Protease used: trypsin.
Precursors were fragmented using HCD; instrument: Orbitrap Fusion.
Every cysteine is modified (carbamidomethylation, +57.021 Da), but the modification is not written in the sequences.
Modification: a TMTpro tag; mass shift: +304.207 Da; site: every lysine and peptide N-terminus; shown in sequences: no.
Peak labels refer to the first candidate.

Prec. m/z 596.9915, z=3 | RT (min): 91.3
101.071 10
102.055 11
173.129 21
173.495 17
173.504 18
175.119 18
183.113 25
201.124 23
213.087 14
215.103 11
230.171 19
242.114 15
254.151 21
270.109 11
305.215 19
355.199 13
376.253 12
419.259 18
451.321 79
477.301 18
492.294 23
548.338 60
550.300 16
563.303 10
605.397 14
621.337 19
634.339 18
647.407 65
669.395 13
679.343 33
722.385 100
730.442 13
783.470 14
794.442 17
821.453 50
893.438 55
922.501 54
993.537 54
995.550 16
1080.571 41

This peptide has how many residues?
10 amino acid residues.

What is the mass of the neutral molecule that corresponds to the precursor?
1787.953 Da, which is the difference m/z − 1.00728 multiplied by 3.

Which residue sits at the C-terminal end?
Lysine (K)

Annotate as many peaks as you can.
101.071,Imm-Q
102.055,Imm-E
305.215,cleaved tag
419.259,b1
451.321,y1
550.300,b2
605.397,y3-CH4SO
669.395,y3
679.343,b3
893.438,b5
993.537,y6-H2O

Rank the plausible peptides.
NMEVDVQAM[+15.9949]K
Confidence: very likely
Looks chimeric with: ATAVM[+15.9949]PDGQFK (3+), giving b2 477.301, b3 548.338, b4 647.407, y4 783.470, b5 794.442, y6 995.550